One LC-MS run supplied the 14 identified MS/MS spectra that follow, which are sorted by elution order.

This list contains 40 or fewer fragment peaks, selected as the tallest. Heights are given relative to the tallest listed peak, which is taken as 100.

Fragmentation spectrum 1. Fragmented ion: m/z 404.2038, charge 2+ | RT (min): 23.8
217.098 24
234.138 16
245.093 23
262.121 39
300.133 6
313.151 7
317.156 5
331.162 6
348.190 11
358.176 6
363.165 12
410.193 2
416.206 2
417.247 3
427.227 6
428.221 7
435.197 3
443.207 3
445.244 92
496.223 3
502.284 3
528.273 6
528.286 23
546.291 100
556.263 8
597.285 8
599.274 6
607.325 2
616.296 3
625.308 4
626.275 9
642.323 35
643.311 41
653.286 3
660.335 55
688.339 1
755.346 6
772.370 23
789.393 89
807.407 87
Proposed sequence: FNTPNSK
P(correct): 0.95
Modifications: none
Elemental formula: C35H54N10O12
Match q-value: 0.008
Fragment ions: 245.093 b2-NH3 | 262.121 b2 | 313.151 internal NTP | 331.162 y3-NH3 | 348.190 y3 | 363.165 b3 | 428.221 y4-NH3 | 445.244 y4 | 528.286 y5-H2O | 546.291 y5 | 642.323 y6-H2O | 643.311 y6-NH3 | 660.335 y6 | 807.407 parent

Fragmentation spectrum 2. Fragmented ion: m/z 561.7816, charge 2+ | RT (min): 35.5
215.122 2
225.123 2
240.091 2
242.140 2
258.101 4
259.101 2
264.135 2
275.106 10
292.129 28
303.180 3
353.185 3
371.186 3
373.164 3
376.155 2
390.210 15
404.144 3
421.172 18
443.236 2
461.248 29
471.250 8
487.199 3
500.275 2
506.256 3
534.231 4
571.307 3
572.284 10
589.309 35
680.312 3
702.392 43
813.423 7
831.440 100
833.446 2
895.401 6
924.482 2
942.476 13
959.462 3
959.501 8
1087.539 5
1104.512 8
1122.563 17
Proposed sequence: YQELQASAGR
P(correct): 0.99
Modifications: none
Elemental formula: C47H75N15O17
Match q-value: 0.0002
From protein: Keratin, type II cytoskeletal 8 (krt8.L, A0A974DRN8)
Fragment ions: 264.135 a2 | 275.106 b2-NH3 | 292.129 b2 | 303.180 y3 | 390.210 y4 | 404.144 b3-NH3 | 421.172 b3 | 443.236 y5-H2O | 461.248 y5 | 471.250 y9-H2O++ | 572.284 y6-NH3 | 589.309 y6 | 702.392 y7 | 813.423 y8-H2O | 831.440 y8 | 942.476 y9-NH3 | 959.501 y9 | 1122.563 parent

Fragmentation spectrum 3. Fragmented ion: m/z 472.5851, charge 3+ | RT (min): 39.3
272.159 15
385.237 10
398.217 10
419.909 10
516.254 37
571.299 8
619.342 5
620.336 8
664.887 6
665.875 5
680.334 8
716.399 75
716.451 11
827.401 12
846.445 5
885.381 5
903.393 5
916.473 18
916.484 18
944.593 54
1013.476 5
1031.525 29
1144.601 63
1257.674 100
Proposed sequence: SALLDAEPSQEKK
P(correct): 0.99
Modifications: none
Elemental formula: C60H102N16O23
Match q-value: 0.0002
Fragment ions: 272.159 b3 | 385.237 b4 | 516.254 y9++ | 571.299 b6 | 619.342 y5 | 620.336 y11-H2O++ | 716.399 y6 | 916.473 y8 | 1013.476 y9-H2O | 1144.601 y10 | 1257.674 y11

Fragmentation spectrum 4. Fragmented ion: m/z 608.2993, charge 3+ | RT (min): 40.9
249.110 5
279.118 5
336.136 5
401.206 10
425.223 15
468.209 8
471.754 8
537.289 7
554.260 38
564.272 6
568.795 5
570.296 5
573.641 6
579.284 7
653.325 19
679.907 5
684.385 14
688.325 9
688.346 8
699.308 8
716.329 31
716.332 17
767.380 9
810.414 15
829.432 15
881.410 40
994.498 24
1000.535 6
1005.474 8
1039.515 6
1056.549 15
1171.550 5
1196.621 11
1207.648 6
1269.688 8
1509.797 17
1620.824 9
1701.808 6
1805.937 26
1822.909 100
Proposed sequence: NAQHQHILNNVESYR
P(correct): 0.90
Modifications: none
Elemental formula: C77H119N27O25
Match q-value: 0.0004
Fragment ions: 425.223 y3 | 471.754 b8++ | 554.260 y4 | 570.296 y14+++ | 653.325 y5 | 699.308 b6-NH3 | 716.329 b6 | 767.380 y6 | 810.414 y13-H2O++ | 881.410 y7 | 994.498 y8 | 1039.515 b9-NH3 | 1056.549 b9 | 1509.797 y12 | 1620.824 y13-NH3 | 1822.909 parent

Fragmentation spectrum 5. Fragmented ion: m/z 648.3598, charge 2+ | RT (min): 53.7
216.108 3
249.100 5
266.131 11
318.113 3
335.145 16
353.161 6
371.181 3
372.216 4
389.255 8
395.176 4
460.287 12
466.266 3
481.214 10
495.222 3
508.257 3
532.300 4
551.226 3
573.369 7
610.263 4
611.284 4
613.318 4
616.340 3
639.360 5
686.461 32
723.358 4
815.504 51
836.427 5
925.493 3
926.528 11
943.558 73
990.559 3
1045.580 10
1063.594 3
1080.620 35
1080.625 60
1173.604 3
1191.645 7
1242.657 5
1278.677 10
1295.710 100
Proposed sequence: SQHQELLATIR
P(correct): 0.99
Modifications: none
Elemental formula: C55H94N18O18
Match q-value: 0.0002
Fragment ions: 335.145 b3-H2O | 353.161 b3 | 389.255 y3 | 460.287 y4 | 481.214 b4 | 508.257 internal HQEL | 532.300 y9-NH3++ | 573.369 y5 | 610.263 b5 | 639.360 parent-H2O++ | 686.461 y6 | 815.504 y7 | 836.427 b7 | 926.528 y8-NH3 | 943.558 y8 | 1063.594 y9-NH3 | 1080.620 y9 | 1191.645 y10-NH3 | 1295.710 parent

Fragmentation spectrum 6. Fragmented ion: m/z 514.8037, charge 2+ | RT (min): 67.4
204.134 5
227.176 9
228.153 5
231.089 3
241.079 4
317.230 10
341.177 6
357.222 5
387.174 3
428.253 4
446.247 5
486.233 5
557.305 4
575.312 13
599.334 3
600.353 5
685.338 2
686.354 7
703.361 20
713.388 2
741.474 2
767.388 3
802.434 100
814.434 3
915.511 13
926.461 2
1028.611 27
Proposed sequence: LIVQEEIGK
P(correct): 0.99
Modifications: none
Elemental formula: C46H81N11O15
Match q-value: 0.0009
Fragment ions: 204.134 y2 | 227.176 b2 | 428.253 y4-H2O | 575.312 y5 | 703.361 y6 | 802.434 y7 | 915.511 y8

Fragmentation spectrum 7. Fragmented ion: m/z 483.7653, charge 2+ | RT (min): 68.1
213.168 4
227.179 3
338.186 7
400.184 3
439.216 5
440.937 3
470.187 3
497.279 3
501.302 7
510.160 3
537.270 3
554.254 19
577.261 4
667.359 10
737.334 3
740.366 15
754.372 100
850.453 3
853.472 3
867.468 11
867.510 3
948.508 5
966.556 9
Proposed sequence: VISLSEYR
P(correct): 0.95
Modifications: none
Elemental formula: C43H71N11O14
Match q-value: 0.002
Fragment ions: 338.186 y2 | 554.254 y4 | 737.334 y6-NH3 | 754.372 y6 | 867.468 y7

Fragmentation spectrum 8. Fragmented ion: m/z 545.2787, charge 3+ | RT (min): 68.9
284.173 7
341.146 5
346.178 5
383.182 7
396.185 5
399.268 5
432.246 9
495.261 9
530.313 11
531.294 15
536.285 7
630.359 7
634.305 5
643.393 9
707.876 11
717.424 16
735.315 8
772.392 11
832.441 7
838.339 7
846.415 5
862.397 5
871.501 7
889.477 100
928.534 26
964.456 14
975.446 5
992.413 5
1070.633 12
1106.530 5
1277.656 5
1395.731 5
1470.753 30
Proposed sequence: YGFNSHGVEIVQQR
P(correct): 0.90
Modifications: none
Elemental formula: C72H108N22O22
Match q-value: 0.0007
Fragment ions: 530.313 y4 | 643.393 y5 | 862.397 b8 | 871.501 y7 | 928.534 y8 | 1395.731 y12-H2O | 1470.753 y13

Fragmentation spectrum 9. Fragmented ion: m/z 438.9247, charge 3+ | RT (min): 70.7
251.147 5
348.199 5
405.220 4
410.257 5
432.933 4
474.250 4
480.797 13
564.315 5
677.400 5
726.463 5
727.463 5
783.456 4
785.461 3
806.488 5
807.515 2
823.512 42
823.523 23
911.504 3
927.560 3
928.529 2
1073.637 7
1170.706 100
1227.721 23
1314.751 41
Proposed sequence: SGPIHPPQIQLK
P(correct): 0.90
Modifications: none
Elemental formula: C60H99N17O16
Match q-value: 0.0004
From protein: Vitellogenin-A1 (LOC108714181, A0A1L8GLM1)
Fragment ions: 474.250 b5-H2O | 564.315 internal PPQIQ | 677.400 internal PPQIQL | 726.463 y6 | 806.488 y7-NH3 | 823.512 y7 | 1073.637 y9 | 1170.706 y10 | 1227.721 y11

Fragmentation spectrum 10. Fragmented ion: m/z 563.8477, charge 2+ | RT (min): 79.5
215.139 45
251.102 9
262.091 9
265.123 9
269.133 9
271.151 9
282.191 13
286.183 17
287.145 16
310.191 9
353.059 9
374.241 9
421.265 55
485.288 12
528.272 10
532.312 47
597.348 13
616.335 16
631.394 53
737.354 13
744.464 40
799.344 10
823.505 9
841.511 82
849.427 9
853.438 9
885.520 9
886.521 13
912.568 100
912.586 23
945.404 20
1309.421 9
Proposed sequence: TIAPLVASGAVK
P(correct): 0.90
Modifications: none
Elemental formula: C51H91N13O15
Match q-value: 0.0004
From protein: DNA replication complex GINS protein SLD5 (gins4, Q7ZT48)
Fragment ions: 215.139 b2 | 374.241 y4 | 421.265 y9++ | 532.312 y6 | 744.464 y8 | 823.505 y9-H2O | 841.511 y9

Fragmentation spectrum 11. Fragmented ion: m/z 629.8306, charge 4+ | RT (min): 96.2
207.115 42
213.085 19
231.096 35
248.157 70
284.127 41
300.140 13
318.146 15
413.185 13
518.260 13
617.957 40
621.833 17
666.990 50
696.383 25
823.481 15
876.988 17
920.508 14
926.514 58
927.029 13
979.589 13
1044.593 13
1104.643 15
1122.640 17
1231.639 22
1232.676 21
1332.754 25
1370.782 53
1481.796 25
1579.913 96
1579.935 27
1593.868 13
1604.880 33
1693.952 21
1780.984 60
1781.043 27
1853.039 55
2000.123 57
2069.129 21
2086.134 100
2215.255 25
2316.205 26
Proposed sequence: EATESFASNPIHYRPVAVALDTK
P(correct): 0.90
Modifications: none
Elemental formula: C112H174N30O36
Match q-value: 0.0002
Fragment ions: 248.157 y2 | 284.127 b3-H2O | 926.514 y17++ | 1579.913 y14 | 1693.952 y15 | 1780.984 y16 | 2069.129 y19-NH3 | 2086.134 y19 | 2316.205 y21

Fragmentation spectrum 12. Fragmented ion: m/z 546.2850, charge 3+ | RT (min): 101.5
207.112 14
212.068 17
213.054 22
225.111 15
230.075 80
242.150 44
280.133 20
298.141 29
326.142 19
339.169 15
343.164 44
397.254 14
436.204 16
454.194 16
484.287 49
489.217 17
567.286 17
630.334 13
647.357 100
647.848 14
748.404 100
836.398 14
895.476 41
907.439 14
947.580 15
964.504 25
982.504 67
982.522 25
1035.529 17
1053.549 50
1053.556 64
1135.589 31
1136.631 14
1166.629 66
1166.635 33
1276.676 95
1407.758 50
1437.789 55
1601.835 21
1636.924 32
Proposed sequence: DNLQLASFTYSHIK
P(correct): 0.99
Modifications: none
Elemental formula: C74H113N19O23
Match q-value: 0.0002
Fragment ions: 212.068 b2-H2O | 213.054 b2-NH3 | 230.075 b2 | 242.150 internal LQ | 326.142 b3-NH3 | 343.164 b3 | 397.254 y3 | 454.194 b4-NH3 | 484.287 y4 | 567.286 b5-NH3 | 630.334 y5-NH3 | 647.357 y5 | 647.848 y11++ | 748.404 y6 | 895.476 y7 | 964.504 y8-H2O | 982.504 y8 | 1035.529 y9-H2O | 1053.549 y9 | 1166.629 y10 | 1276.676 y11-H2O | 1407.758 y12

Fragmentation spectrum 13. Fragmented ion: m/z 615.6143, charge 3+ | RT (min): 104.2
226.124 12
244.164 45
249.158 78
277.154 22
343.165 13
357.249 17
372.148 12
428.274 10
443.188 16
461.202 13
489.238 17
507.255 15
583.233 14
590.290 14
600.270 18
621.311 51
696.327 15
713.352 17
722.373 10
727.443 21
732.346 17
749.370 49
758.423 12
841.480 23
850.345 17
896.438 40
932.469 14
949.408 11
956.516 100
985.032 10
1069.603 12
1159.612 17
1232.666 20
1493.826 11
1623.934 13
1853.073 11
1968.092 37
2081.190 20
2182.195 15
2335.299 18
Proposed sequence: NEQAYDEVFQNANFR
P(correct): 0.90
Modifications: none
Elemental formula: C80H113N23O28
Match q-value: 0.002
Fragment ions: 372.148 b3 | 443.188 b4 | 621.311 y5 | 732.346 y6-NH3 | 749.370 y6 | 896.438 y7

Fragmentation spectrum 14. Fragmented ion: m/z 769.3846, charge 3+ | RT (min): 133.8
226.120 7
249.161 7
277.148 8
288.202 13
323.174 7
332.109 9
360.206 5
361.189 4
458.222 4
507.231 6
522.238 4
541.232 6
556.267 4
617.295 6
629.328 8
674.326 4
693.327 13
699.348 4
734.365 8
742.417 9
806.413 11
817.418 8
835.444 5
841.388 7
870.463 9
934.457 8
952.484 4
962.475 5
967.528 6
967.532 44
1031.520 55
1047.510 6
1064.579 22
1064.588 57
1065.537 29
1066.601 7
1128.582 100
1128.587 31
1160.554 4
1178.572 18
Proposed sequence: YLTEQVTDDLPPQIM(+15.99)EELR
P(correct): 0.90
Modifications: oxidation on M15
Elemental formula: C100H160N24O36S
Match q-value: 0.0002
Fragment ions: 226.120 internal PQ | 249.161 a2 | 288.202 y2 | 323.174 internal PPQ | 332.109 internal TDD | 556.267 y9-NH3++ | 617.295 b5-H2O | 629.328 y5-CH4SO | 693.327 y5 | 734.365 b6 | 742.417 y6-CH4SO | 806.413 y6 | 817.418 b7-H2O | 934.457 y7 | 967.528 y8-CH4SO | 1031.520 y8 | 1064.579 y9-CH4SO | 1128.582 y9 | 1160.554 b10-H2O | 1178.572 b10

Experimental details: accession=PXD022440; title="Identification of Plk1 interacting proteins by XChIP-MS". In terms of species, the sample is from Xenopus laevis. Digestion enzyme: trypsin. Instrument = TripleTOF 4600.